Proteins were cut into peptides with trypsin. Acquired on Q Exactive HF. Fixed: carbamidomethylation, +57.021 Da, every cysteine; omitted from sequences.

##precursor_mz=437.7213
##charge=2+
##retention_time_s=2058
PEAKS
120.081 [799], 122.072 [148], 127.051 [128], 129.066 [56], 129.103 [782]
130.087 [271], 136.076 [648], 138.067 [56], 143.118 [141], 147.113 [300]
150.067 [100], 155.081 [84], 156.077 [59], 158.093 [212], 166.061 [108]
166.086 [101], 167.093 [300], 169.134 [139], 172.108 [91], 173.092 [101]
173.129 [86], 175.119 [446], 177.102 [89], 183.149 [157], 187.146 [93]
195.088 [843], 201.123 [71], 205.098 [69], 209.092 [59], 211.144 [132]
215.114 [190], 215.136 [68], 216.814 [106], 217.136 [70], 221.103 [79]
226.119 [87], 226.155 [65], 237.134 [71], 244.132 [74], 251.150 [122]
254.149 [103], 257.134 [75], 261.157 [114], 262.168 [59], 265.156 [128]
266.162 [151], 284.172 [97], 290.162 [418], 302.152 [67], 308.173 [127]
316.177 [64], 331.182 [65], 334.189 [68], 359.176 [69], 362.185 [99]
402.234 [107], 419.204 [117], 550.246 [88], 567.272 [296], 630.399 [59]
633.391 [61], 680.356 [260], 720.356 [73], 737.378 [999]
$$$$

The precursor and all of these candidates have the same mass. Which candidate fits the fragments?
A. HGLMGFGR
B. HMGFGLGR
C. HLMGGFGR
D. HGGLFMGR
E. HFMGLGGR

Answer: A

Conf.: secure
What each peak is: imm F (120.081), y(1)-NH3 (158.093), a(2) (167.093), y(1) (175.119), int. GF-CO (177.102), b(2) (195.088), int. GF (205.098), y(2)-NH3 (215.114), b(3)-H2O (290.162), int. GLM (302.152), b(3) (308.173), int. GLMG (359.176), y(3)-NH3 (362.185), y(4)-NH3 (419.204), y(5)-NH3 (550.246), y(5) (567.272), y(6) (680.356), y(7)-NH3 (720.356), y(7) (737.378)